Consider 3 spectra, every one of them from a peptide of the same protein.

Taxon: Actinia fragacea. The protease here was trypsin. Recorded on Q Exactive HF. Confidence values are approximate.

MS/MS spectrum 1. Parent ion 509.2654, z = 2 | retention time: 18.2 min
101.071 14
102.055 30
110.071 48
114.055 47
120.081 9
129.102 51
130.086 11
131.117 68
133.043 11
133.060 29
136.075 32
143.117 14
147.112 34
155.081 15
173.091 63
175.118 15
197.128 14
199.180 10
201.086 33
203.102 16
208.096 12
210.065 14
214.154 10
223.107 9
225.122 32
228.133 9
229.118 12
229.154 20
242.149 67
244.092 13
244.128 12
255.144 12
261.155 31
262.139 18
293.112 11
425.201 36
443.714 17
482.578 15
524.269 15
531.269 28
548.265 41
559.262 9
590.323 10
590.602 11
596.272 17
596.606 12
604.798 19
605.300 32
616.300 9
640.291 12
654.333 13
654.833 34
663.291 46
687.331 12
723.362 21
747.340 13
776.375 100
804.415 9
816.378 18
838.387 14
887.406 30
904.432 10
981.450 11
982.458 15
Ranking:
  LQLDGTENK - confident
Matched peaks:
101.071 14 immonium Q
102.055 30 immonium E
110.071 48 ?
114.055 47 ?
120.081 9 ?
129.102 51 y(1)-18
130.086 11 y(1)-17
131.117 68 ?
133.043 11 ?
133.060 29 ?
136.075 32 ?
143.117 14 ?
147.112 34 y(1)
155.081 15 ?
173.091 63 ?
175.118 15 ?
197.128 14 ?
199.180 10 ?
201.086 33 ?
203.102 16 ?
208.096 12 ?
210.065 14 ?
214.154 10 a(2)
223.107 9 ?
225.122 32 b(2)-17
228.133 9 ?
229.118 12 ?
229.154 20 ?
242.149 67 b(2)
244.092 13 ?
244.128 12 y(2)-17
255.144 12 ?
261.155 31 y(2)
262.139 18 ?
293.112 11 ?
425.201 36 ?
443.714 17 y(8)-18^2
482.578 15 ?
524.269 15 ?
531.269 28 ?
548.265 41 y(5)
559.262 9 ?
590.323 10 ?
590.602 11 ?
596.272 17 ?
596.606 12 ?
604.798 19 ?
605.300 32 ?
616.300 9 ?
640.291 12 ?
654.333 13 ?
654.833 34 ?
663.291 46 y(6)
687.331 12 ?
723.362 21 ?
747.340 13 ?
776.375 100 y(7)
804.415 9 ?
816.378 18 ?
838.387 14 ?
887.406 30 y(8)-17
904.432 10 y(8)
981.450 11 ?
982.458 15 ?

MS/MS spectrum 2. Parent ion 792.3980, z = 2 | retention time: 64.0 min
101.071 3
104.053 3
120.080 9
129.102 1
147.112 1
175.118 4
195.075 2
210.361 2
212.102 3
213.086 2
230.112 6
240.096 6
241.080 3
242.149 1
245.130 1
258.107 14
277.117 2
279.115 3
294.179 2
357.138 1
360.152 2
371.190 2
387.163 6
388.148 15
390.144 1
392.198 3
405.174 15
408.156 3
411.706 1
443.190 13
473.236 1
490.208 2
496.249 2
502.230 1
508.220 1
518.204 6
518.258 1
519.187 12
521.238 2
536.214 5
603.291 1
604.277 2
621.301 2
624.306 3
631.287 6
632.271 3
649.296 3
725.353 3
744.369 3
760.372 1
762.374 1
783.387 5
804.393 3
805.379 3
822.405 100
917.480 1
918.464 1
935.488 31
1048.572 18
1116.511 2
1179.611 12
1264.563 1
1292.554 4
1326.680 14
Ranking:
  QEFMLLPTGASSFR - confident
Matched peaks:
101.071 3 a(1)
104.053 3 immonium M
120.080 9 immonium F
129.102 1 ?
147.112 1 ?
175.118 4 y(1)
195.075 2 ?
210.361 2 ?
212.102 3 ?
213.086 2 ?
230.112 6 a(2)
240.096 6 b(2)-18
241.080 3 b(2)-17
242.149 1 ?
245.130 1 ML internal
258.107 14 b(2)
277.117 2 EF internal
279.115 3 FM internal
294.179 2 ?
357.138 1 ?
360.152 2 ?
371.190 2 ?
387.163 6 b(3)-18
388.148 15 b(3)-17
390.144 1 EFM-18 internal
392.198 3 FML internal
405.174 15 b(3)
408.156 3 EFM internal
411.706 1 y(8)^2
443.190 13 ?
473.236 1 ?
490.208 2 ?
496.249 2 y(4)
502.230 1 ?
508.220 1 a(4)
518.204 6 b(4)-18
518.258 1 ?
519.187 12 b(4)-17
521.238 2 EFML internal
536.214 5 b(4)
603.291 1 ?
604.277 2 ?
621.301 2 a(5)
624.306 3 y(6)
631.287 6 b(5)-18
632.271 3 b(5)-17
649.296 3 b(5)
725.353 3 y(7)
744.369 3 b(6)-18
760.372 1 ?
762.374 1 b(6)
783.387 5 precursor-18^2
804.393 3 y(8)-18
805.379 3 y(8)-17
822.405 100 y(8)
917.480 1 y(9)-18
918.464 1 y(9)-17
935.488 31 y(9)
1048.572 18 y(10)
1116.511 2 ?
1179.611 12 y(11)
1264.563 1 ?
1292.554 4 ?
1326.680 14 y(12)

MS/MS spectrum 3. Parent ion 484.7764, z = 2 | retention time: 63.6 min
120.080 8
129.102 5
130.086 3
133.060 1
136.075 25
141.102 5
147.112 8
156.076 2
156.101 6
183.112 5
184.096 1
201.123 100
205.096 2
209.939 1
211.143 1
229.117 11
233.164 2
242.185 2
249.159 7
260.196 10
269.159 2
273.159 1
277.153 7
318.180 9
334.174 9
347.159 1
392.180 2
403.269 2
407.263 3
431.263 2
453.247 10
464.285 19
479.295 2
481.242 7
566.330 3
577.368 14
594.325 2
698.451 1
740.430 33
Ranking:
  DIYLGFIK - confident
Matched peaks:
120.080 8 immonium F
129.102 5 y(1)-18
130.086 3 y(1)-17
133.060 1 ?
136.075 25 immonium Y
141.102 5 ?
147.112 8 y(1)
156.076 2 ?
156.101 6 ?
183.112 5 ?
184.096 1 ?
201.123 100 a(2)
205.096 2 GF internal
209.939 1 ?
211.143 1 ?
229.117 11 b(2)
233.164 2 ?
242.185 2 y(2)-18
249.159 7 IY-28 internal
260.196 10 y(2)
269.159 2 ?
273.159 1 ?
277.153 7 IY internal
318.180 9 LGF internal
334.174 9 YLG internal
347.159 1 ?
392.180 2 b(3)
403.269 2 ?
407.263 3 y(3)
431.263 2 LGFI internal
453.247 10 ?
464.285 19 y(4)
479.295 2 ?
481.242 7 YLGF internal
566.330 3 ?
577.368 14 y(5)
594.325 2 ?
698.451 1 ?
740.430 33 y(6)

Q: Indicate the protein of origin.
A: Enolase (LOC116297526, A0A6P8I1G4, Actinia tenebrosa).

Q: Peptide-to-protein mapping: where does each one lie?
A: LQLDGTENK (141-149), QEFMLLPTGASSFR (212-225), DIYLGFIK (325-332).

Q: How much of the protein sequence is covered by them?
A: Coverage by residue: 31 of 480 (6%).